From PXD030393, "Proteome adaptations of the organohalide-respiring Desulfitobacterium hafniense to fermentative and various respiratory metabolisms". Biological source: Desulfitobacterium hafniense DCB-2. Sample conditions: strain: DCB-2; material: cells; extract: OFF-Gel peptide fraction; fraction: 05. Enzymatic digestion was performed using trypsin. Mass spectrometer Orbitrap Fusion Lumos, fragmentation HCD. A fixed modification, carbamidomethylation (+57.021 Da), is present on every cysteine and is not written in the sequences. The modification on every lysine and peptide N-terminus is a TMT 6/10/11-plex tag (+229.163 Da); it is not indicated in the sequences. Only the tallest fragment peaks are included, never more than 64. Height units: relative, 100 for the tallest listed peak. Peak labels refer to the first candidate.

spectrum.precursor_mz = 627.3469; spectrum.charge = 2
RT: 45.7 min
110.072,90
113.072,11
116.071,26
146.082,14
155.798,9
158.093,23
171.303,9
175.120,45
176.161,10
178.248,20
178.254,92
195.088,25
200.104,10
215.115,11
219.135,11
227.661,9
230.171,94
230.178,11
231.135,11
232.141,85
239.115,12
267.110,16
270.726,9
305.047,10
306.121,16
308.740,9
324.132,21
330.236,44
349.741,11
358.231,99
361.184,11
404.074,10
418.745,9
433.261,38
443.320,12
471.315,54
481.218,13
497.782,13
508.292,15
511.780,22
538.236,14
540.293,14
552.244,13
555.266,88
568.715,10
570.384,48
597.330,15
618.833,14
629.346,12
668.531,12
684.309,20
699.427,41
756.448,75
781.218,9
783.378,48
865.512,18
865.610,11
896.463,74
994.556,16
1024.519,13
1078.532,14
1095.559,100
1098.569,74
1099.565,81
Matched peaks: 175.120 -> y1 +R, 232.141 -> y2 +G, 361.184 -> y3 +E, 555.266 -> y5 +GH, 684.309 -> y6 +E, 783.378 -> y7 +V, 896.463 -> y8 +I, 358.231 -> b1 +Q, 471.315 -> b2 +I, 570.384 -> b3 +V, 699.427 -> b4 +E, 756.448 -> b5 +G, 511.780 -> b7++ +HE, 540.293 -> b8++ +G, 158.093 -> y1-NH3, 215.115 -> y2-NH3, 481.218 -> y4-NH3, 538.236 -> y5-NH3, 330.236 -> a1, 443.320 -> a2, 618.833 -> prec-NH3++, 195.088 -> internal-GH, 239.115 -> internal-HE-CO, 267.110 -> internal-HE, 306.121 -> internal-EGH-H2O, 324.132 -> internal-EGH, 110.072 -> imm H, 230.171 -> tag ion
Rank 1: QIVEGHEGR
Posterior probability: 0.99
Mods: only the fixed ones; Calculated monoisotopic mass: 1252.6727 Da; Precursor error: +5.2 ppm; Intensity explained: 60%; Protein: histidine kinase (Dhaf_2920, B8FYM0); Protein positions: 451-459; Protein's organism: Desulfitobacterium hafniense